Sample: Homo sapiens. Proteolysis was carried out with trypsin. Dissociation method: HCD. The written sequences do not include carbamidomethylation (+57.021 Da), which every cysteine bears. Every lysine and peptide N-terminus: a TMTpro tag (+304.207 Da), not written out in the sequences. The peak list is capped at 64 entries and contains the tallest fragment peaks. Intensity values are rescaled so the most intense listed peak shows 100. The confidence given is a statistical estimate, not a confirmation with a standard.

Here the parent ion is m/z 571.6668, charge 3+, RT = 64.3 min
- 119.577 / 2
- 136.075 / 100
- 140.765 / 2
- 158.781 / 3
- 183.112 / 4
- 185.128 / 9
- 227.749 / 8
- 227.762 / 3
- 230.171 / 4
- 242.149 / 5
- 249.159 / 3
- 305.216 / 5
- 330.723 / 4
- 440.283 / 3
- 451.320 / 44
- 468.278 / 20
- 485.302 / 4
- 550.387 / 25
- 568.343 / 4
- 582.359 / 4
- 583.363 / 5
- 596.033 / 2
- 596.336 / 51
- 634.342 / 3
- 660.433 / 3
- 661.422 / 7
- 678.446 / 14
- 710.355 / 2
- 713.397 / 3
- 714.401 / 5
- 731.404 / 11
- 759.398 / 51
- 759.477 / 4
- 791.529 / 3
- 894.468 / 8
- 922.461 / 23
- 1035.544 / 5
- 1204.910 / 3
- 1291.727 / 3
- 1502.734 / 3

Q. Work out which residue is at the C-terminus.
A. That is lysine (K).

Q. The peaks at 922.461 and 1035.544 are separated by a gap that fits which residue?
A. For a gap of 113.083, the match is leucine or isoleucine (L/I), with residue mass 113.084.

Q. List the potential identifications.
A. {"YQYYLQVK": "confident"}

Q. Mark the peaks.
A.
- 136.075: imm Y
- 242.149: int. LQ
- 305.216: cleaved tag
- 440.283: a1
- 451.320: y1
- 468.278: b1
- 550.387: y2
- 568.343: a2
- 596.336: b2
- 660.433: y3-H2O
- 661.422: y3-NH3
- 678.446: y3
- 731.404: a3
- 759.398: b3
- 791.529: y4
- 894.468: a4
- 922.461: b4
- 1035.544: b5

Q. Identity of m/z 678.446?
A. m/z 678.446 is assigned as y3, that is, the last 3 residues (QVK), charge 1+.

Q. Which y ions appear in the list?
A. y1, y2, y3 and y4.